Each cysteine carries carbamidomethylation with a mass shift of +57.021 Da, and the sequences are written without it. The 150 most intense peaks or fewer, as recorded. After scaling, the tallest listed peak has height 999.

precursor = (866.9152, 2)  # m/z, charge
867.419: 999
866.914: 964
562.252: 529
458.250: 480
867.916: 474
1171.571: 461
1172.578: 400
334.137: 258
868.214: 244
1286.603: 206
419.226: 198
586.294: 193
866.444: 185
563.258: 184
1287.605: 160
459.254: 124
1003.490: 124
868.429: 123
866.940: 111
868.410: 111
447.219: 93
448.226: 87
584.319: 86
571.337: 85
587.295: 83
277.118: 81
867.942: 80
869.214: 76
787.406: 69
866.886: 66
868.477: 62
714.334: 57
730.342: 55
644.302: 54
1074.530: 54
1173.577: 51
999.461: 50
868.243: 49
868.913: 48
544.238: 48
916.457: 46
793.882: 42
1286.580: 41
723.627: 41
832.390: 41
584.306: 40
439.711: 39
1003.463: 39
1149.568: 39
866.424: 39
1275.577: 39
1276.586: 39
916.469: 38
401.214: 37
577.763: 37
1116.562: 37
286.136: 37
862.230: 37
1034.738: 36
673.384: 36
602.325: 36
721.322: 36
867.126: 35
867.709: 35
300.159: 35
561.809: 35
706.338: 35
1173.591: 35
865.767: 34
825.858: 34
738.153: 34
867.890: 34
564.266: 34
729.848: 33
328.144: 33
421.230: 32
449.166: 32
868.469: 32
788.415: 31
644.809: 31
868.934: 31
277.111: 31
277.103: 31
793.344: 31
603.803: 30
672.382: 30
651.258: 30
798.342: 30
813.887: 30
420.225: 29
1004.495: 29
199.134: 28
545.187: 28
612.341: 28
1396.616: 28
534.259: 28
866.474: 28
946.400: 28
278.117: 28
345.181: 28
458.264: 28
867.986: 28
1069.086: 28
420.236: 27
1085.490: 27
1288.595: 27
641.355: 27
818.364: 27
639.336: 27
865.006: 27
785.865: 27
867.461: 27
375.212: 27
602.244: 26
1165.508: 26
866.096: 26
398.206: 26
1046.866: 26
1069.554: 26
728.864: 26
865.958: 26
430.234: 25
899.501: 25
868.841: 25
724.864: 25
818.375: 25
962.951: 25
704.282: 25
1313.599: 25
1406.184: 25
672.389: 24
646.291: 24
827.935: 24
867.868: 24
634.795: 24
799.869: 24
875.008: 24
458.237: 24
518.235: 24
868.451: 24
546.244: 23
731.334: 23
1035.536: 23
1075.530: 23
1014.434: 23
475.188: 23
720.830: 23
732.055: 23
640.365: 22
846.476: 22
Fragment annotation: 458.25 = y3 +PWR, 571.34 = y4 +L, 672.38 = y5 +T, 787.41 = y6 +D, 916.46 = y7 +E, 1003.49 = y8 +S, 1074.53 = y9 +A, 1171.57 = y10 +P, 586.29 = y10^2, 1286.60 = y11 +D, 728.86 = y13^2 +GI, 277.12 = b2 +FE, 334.14 = b3 +G, 447.22 = b4 +I, 562.25 = b5 +D, 730.34 = b7 +PA, 946.40 = b9 +SE, 1275.58 = b12 +DTL, 634.80 = y11-H2O^2, 544.24 = b5-H2O, 419.23 = a4, 534.26 = a5, 866.91 = parent^2, 420.23 = a4 M+1, 459.25 = y3 M+1, 563.26 = b5 M+1, 564.27 = b5 M+2, 788.42 = y6 M+1, 867.42 = parent^2 M+1, 1004.50 = y8 M+1, 1075.53 = y9 M+1, 1172.58 = y10 M+1, 1173.58 = y10 M+2, 1173.59 = y10 M+2, 1276.59 = b12 M+1, 1287.61 = y11 M+1
Candidate: FEGIDPASEDTLPWR
Reliability: high
Alternative assignments: none in contention
Precursor error: +3.1 ppm; Backbone bonds with an ion: 11 of 14; Observed mass: 1731.816 Da; Residues the ladder does not order: F1-E2, P13-R15

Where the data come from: Taxon: Candidatus Lokiarchaeum ossiferum. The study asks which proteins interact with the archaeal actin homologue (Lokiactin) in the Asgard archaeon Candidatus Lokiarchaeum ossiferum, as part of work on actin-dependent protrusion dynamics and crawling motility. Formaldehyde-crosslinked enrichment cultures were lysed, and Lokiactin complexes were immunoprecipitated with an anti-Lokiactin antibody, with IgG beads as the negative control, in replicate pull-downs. Experimental condition: material: formaldehyde-crosslinked cell lysate; treatment: IgG beads (control); extract: immunoprecipitation, on-bead digest. The protein sample was treated with trypsin for digestion. The spectra were recorded on timsTOF HT.